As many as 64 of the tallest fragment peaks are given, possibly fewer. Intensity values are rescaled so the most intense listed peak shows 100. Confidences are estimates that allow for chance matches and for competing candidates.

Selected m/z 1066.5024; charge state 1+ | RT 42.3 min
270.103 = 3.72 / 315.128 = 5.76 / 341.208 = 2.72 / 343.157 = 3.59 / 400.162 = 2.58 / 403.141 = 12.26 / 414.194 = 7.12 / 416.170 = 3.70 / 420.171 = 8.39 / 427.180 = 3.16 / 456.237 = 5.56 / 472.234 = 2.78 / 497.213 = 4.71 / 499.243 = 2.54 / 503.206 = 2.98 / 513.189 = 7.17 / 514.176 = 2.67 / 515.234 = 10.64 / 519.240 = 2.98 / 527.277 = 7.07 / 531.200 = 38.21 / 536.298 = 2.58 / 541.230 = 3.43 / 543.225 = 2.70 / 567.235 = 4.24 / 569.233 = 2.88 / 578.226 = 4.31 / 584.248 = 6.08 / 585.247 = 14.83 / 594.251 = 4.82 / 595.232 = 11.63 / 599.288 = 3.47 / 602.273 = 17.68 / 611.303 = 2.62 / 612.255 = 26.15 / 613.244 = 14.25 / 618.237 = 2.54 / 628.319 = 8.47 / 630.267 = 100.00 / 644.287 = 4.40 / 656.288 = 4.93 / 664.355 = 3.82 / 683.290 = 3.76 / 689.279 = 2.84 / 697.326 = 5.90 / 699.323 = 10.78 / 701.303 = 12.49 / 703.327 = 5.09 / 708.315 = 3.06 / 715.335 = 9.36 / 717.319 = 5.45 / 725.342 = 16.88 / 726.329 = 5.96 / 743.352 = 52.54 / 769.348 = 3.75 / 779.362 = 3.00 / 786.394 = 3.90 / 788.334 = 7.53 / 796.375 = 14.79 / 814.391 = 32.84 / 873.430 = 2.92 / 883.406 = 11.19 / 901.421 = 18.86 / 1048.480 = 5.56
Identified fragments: y5+ 536.30, y6+ +Q 664.36, b4+ 403.14, b5+ +Q 531.20, b6+ +V 630.27, b7+ +I 743.35, b8+ +A 814.39, b9+ +S 901.42, b5-H2O+ 513.19, b5-NH3+ 514.18, b6-H2O+ 612.26, b6-NH3+ 613.24, b7-H2O+ 725.34, b7-NH3+ 726.33, b8-H2O+ 796.38, b9-H2O+ 883.41, a5+ 503.21, a6+ 602.27, a8+ 786.39, a9+ 873.43, precursor-H2O+ 1048.48, ADQ internal 315.13, DQV internal 343.16, ADQV internal 414.19, TADQ internal 416.17, DQVI internal 456.24
Match: DTADQVIASF
Confidence: 0.99
Protein match: Alpha-actinin-4 (ACTN4, O43707) | Position in protein: 843-852 | Species: Homo sapiens | Observed mass: 1065.495 Da | Stretches of unproven order: D1-D4

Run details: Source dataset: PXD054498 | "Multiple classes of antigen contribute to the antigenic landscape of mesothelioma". Sample from Homo sapiens. Conditions of this sample: material: pleural effusion cells; clinical group: epithelioid malignant pleural mesothelioma; extract: HLA class I peptides (W6/32 immunoprecipitation). The peptides were analyzed without enzymatic digestion. Data acquired on Bruker Daltonics timsTOF series.